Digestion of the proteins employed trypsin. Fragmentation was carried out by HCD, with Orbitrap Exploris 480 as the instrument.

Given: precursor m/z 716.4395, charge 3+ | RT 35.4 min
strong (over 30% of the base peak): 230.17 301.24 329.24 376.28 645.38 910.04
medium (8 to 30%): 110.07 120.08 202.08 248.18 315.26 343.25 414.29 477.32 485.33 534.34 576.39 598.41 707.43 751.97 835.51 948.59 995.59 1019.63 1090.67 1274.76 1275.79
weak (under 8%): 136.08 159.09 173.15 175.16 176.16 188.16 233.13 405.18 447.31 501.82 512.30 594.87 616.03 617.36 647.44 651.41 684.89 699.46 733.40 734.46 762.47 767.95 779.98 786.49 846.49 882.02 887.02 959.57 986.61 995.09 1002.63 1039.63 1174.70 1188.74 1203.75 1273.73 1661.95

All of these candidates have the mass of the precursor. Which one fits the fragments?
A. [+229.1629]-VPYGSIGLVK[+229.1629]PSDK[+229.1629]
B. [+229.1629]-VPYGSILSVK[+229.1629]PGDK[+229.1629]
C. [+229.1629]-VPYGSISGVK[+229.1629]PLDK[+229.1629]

B
Counting the matched b and y ions gives 7 for A, 14 for B and 7 for C.

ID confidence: firm
Fragment ions: 376.28 -> y1 | 645.38 -> y4 | 1002.63 -> y5 | 501.82 -> y5^2 | 1188.74 -> y7 | 594.87 -> y7^2 | 651.41 -> y8^2 | 779.98 -> y11^2 | 910.04 -> y13^2 | 329.24 -> b1 | 733.40 -> b5 | 846.49 -> b6 | 959.57 -> b7 | 751.97 -> b10^2 | 301.24 -> a1 | 405.18 -> internal-PYGS | 136.08 -> Imm-Y | 230.17 -> intact tag